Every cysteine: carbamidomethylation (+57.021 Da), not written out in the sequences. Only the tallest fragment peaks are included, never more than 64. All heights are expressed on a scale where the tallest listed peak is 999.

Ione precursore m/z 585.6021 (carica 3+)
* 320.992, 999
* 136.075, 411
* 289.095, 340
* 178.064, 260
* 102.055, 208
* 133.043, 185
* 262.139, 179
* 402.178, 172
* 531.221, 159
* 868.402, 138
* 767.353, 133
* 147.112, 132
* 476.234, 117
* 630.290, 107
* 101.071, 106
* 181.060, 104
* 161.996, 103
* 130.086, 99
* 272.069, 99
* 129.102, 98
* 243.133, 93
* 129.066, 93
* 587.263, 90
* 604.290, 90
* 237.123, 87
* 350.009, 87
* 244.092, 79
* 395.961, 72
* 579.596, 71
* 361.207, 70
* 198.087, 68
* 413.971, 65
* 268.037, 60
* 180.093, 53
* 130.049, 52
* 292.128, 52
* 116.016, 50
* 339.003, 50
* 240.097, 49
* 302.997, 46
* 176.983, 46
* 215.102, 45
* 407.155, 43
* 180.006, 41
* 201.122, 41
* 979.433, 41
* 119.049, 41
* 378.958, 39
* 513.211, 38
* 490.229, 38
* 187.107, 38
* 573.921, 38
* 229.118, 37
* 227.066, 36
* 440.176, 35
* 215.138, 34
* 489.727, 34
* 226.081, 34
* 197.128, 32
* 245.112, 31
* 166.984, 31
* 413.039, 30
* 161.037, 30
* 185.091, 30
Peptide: CQLEVEQTYQDVDK - 0.99
Modified residues: only the fixed ones; Molecular formula: C73H115N19O29S; Calculated mass: 1753.7829 Da; Precursor error: +0.9 ppm; Intensity explained: 57%; Species: Brugia malayi; Stretches of unproven order: C1-Q2, E6-Q7
What each peak is: 101.071: immonium Q | 102.055: immonium E | 129.102: y1-H2O | 130.086: y1-NH3 | 133.043: a1 | 136.075: immonium Y | 147.112: y1 | 187.107: int. DV-CO | 201.122: int. EV-CO | 215.102: int. DV | 215.138: int. LE-CO | 229.118: int. EV | 243.133: int. LE | 244.092: int. QD | 245.112: y2-NH3 | 262.139: y2 | 272.069: b2-NH3 | 289.095: b2 | 292.128: int. YQ | 361.207: y3 | 402.178: b3 | 407.155: int. YQD | 476.234: y4 | 489.727: y8-H2O²⁺ | 490.229: y8-H2O²⁺ iso1 | 513.211: b4-H2O | 531.221: b4 | 579.596: prec-H2O³⁺ | 587.263: y5-NH3 | 604.290: y5 | 630.290: b5 | 767.353: y6 | 868.402: y7 | 979.433: y8-NH3

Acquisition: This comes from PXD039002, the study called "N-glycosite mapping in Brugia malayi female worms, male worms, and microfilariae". Material from Brugia malayi was analysed. Worm lysis in SDS/DTT, FASP trypsin digestion, optional Fbs1-GYR N-glycopeptide enrichment, PNGase F deglycosylation in 18O water; nanoLC C18 (Aurora 25 cm) 180 min gradient, Q Exactive, top-10 stepped-energy HCD, technical triplicates. Experimental condition: material: whole worms; time: adult female; treatment: PNGase F deglycosylation in 18O water; extract: total tryptic peptides (no enrichment). Proteins were proteolysed with trypsin. Fragmentation by HCD; spectra measured on Q Exactive.